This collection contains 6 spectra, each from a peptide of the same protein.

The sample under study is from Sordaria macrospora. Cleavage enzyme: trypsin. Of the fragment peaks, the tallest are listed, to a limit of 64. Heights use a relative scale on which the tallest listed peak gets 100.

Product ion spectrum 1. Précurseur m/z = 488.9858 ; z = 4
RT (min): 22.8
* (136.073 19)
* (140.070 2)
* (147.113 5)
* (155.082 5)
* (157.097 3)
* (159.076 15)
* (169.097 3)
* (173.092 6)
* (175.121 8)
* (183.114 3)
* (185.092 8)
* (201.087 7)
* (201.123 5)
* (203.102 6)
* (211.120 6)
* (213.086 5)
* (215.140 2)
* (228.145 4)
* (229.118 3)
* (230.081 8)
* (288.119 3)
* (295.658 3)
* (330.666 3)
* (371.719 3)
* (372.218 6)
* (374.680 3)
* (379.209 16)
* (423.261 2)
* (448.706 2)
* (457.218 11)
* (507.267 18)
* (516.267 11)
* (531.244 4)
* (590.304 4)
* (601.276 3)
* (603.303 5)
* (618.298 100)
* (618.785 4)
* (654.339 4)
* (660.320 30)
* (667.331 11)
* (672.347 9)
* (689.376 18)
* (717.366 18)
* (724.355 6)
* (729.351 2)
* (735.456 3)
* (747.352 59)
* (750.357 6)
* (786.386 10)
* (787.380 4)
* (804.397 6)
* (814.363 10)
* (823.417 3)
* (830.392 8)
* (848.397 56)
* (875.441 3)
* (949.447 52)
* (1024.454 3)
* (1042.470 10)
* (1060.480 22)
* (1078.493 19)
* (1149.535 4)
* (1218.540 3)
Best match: ARFDQVSAETTSGSHGFR
Certainty: near certain
Annotation:
m/z 159.076: internal-SA
m/z 173.092: internal-AE-CO
m/z 175.121: y1+
m/z 185.092: internal-TT-H2O
m/z 201.087: internal-AE
m/z 203.102: internal-TT
m/z 211.120: b2-NH3+
m/z 228.145: b2+
m/z 288.119: internal-SAE
m/z 330.666: y6++
m/z 379.209: y3+
m/z 516.267: y4+
m/z 531.244: y10-NH3++
m/z 590.304: a5+
m/z 601.276: b5-NH3+
m/z 603.303: y5+
m/z 618.298: b5+
m/z 618.785: y12++
m/z 660.320: y6+
m/z 689.376: a6+
m/z 717.366: b6+
m/z 729.351: y7-H2O+
m/z 747.352: y7+
m/z 786.386: b7-H2O+
m/z 787.380: b7-NH3+
m/z 804.397: b7+
m/z 830.392: y8-H2O+
m/z 848.397: y8+
m/z 875.441: b8+
m/z 949.447: y9+
m/z 1060.480: y10-H2O+
m/z 1078.493: y10+
m/z 1149.535: y11+
m/z 1218.540: y12-H2O+

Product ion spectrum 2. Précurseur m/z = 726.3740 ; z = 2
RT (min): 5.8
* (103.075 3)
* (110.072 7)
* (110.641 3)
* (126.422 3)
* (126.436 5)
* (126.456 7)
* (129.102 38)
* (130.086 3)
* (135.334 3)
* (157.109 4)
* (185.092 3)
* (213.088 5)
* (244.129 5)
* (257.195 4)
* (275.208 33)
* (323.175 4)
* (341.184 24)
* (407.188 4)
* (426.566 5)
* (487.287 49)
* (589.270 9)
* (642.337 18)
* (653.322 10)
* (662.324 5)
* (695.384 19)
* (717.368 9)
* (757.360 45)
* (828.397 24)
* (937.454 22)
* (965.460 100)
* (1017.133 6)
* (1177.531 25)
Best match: RLWADDAHPDKK
Certainty: near certain
Annotation:
m/z 110.072: Imm-H
m/z 129.102: y1-H2O+
m/z 130.086: y1-NH3+
m/z 185.092: internal-PD-CO
m/z 213.088: internal-PD
m/z 244.129: internal-DK
m/z 257.195: y2-H2O+
m/z 275.208: y2+
m/z 341.184: internal-PDK
m/z 487.287: y4+
m/z 589.270: b10++
m/z 642.337: b5+
m/z 653.322: b11++
m/z 695.384: y6+
m/z 717.368: precursor-H2O++
m/z 757.360: b6+
m/z 828.397: b7+
m/z 965.460: b8+
m/z 1177.531: b10+

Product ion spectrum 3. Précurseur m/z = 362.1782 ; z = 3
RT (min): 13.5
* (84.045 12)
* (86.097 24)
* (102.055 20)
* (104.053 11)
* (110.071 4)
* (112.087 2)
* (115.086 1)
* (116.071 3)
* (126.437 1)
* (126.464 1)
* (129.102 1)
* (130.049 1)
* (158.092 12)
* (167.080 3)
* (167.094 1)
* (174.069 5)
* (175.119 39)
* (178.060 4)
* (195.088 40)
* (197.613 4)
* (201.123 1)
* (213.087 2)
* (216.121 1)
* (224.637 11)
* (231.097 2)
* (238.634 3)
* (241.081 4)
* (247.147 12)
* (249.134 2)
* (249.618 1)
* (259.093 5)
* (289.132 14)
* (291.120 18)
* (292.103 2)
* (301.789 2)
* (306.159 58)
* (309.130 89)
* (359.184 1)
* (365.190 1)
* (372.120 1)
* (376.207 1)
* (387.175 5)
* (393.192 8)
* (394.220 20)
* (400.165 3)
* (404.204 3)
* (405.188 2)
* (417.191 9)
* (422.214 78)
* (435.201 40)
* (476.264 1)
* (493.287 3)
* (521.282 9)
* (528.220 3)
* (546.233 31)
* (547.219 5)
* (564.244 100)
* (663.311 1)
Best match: GHNLVEEMR
Certainty: near certain
Annotation:
m/z 84.045: Imm-E-H2O
m/z 86.097: Imm-L/I
m/z 102.055: Imm-E
m/z 104.053: Imm-M
m/z 110.071: Imm-H
m/z 112.087: Imm-R-NH3
m/z 158.092: y1-NH3+
m/z 167.094: a2+
m/z 175.119: y1+
m/z 195.088: b2+
m/z 231.097: internal-EE-CO
m/z 241.081: internal-EE-H2O
m/z 259.093: internal-EE
m/z 289.132: y2-NH3+
m/z 291.120: b3-H2O+
m/z 292.103: b3-NH3+
m/z 306.159: y2+
m/z 309.130: b3+
m/z 365.190: internal-HNL
m/z 394.220: a4+
m/z 404.204: b4-H2O+
m/z 405.188: b4-NH3+
m/z 417.191: y3-H2O+
m/z 422.214: b4+
m/z 435.201: y3+
m/z 493.287: a5+
m/z 521.282: b5+
m/z 546.233: y4-H2O+
m/z 547.219: y4-NH3+
m/z 564.244: y4+
m/z 663.311: y5+

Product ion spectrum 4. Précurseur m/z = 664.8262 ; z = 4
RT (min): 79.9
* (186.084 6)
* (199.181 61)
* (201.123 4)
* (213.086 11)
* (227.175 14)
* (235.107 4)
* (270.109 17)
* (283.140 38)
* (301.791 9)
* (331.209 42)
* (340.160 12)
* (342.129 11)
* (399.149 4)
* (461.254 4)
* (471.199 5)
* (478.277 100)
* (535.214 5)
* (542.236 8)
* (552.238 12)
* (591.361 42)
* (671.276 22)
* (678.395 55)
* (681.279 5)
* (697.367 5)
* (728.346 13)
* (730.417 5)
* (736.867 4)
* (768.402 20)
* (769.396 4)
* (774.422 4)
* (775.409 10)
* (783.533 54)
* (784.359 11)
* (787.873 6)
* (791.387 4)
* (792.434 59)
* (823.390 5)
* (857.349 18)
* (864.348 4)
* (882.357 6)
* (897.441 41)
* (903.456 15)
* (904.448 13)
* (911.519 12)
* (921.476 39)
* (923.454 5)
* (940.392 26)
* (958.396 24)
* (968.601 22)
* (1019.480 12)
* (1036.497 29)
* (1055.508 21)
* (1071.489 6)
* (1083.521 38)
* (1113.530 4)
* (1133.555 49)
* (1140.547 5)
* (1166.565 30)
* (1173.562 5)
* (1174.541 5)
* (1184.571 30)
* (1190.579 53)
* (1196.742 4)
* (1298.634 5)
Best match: LIDFAHAEWTPGQGPDENSLFGVR
Certainty: near certain
Annotation:
m/z 199.181: a2+
m/z 201.123: internal-SL
m/z 213.086: internal-PD
m/z 227.175: b2+
m/z 270.109: internal-GPD
m/z 283.140: internal-PGQ
m/z 331.209: y3+
m/z 340.160: internal-PGQG
m/z 342.129: internal-PDE
m/z 399.149: internal-GPDE
m/z 461.254: y4-NH3+
m/z 471.199: internal-DFAH
m/z 478.277: y4+
m/z 552.238: internal-PGQGPD
m/z 591.361: y5+
m/z 678.395: y6+
m/z 697.367: b6+
m/z 728.346: y14-NH3++
m/z 768.402: b7+
m/z 774.422: y7-H2O+
m/z 775.409: y7-NH3+
m/z 792.434: y7+
m/z 897.441: b8+
m/z 904.448: y8-NH3+
m/z 921.476: y8+
m/z 1019.480: y9-NH3+
m/z 1036.497: y9+
m/z 1083.521: b9+
m/z 1133.555: y10+
m/z 1166.565: b10-H2O+
m/z 1173.562: y11-NH3+
m/z 1184.571: b10+
m/z 1190.579: y11+

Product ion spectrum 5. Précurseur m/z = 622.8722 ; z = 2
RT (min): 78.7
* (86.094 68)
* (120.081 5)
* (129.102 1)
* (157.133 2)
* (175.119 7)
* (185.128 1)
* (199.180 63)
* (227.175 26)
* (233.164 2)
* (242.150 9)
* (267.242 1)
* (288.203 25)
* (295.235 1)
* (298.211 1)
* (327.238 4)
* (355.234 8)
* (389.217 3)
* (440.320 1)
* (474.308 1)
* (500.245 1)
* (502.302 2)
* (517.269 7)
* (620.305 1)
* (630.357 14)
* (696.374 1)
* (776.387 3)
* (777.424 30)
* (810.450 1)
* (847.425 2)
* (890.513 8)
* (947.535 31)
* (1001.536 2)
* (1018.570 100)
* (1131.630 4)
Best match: IIAGLFLNDLR
Certainty: near certain
Annotation:
m/z 86.094: Imm-L/I
m/z 120.081: Imm-F
m/z 157.133: internal-IA-CO
m/z 175.119: y1+
m/z 185.128: internal-IA
m/z 199.180: a2+
m/z 227.175: b2+
m/z 242.150: internal-IAG
m/z 288.203: y2+
m/z 298.211: b3+
m/z 327.238: a4+
m/z 355.234: b4+
m/z 389.217: y6++
m/z 500.245: y4-NH3+
m/z 517.269: y4+
m/z 630.357: y5+
m/z 777.424: y6+
m/z 890.513: y7+
m/z 947.535: y8+
m/z 1001.536: y9-NH3+
m/z 1018.570: y9+
m/z 1131.630: y10+

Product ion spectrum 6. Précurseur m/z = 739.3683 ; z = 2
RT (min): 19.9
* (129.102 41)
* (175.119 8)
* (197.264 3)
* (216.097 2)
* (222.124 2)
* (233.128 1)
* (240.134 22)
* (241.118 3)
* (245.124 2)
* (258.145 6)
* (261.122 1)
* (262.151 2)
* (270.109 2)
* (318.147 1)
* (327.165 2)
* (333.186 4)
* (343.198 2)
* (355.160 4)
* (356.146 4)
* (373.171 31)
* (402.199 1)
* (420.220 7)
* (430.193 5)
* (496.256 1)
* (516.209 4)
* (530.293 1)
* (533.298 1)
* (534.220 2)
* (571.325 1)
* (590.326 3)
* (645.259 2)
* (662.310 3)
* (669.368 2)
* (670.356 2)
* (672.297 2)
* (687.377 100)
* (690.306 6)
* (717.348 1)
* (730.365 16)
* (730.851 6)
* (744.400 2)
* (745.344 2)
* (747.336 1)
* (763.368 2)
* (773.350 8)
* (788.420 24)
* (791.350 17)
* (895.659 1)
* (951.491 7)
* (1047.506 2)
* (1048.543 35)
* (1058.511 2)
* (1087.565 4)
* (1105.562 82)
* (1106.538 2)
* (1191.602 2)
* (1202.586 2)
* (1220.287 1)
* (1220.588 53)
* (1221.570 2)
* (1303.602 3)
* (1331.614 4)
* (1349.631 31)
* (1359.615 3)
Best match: KEDGPYTPGLSASR
Certainty: near certain
Annotation:
m/z 175.119: y1+
m/z 233.128: internal-PY-CO
m/z 240.134: b2-H2O+
m/z 241.118: b2-NH3+
m/z 245.124: y2-NH3+
m/z 258.145: b2+
m/z 261.122: internal-PY
m/z 262.151: y2+
m/z 270.109: internal-DGP
m/z 318.147: internal-GPY
m/z 333.186: y3+
m/z 355.160: b3-H2O+
m/z 356.146: b3-NH3+
m/z 373.171: b3+
m/z 402.199: a4+
m/z 420.220: y4+
m/z 430.193: b4+
m/z 533.298: y5+
m/z 590.326: y6+
m/z 662.310: a6+
m/z 669.368: y7-H2O+
m/z 670.356: y7-NH3+
m/z 672.297: b6-H2O+
m/z 687.377: y7+
m/z 690.306: b6+
m/z 730.365: precursor-H2O++
m/z 730.851: precursor-NH3++
m/z 773.350: b7-H2O+
m/z 788.420: y8+
m/z 791.350: b7+
m/z 951.491: y9+
m/z 1048.543: y10+
m/z 1058.511: b10+
m/z 1087.565: y11-H2O+
m/z 1105.562: y11+
m/z 1202.586: y12-H2O+
m/z 1220.588: y12+
m/z 1303.602: b13+
m/z 1331.614: y13-H2O+
m/z 1349.631: y13+

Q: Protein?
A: Kinase (SMACR_01035, A0A8S8ZUU4).

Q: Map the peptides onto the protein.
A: RLWADDAHPDKK (160-171), ARFDQVSAETTSGSHGFR (172-189), GHNLVEEMR (224-232), IIAGLFLNDLR (249-259), KEDGPYTPGLSASR (306-319), LIDFAHAEWTPGQGPDENSLFGVR (381-404).

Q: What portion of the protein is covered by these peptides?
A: 21%, that is 88 of 416 residues.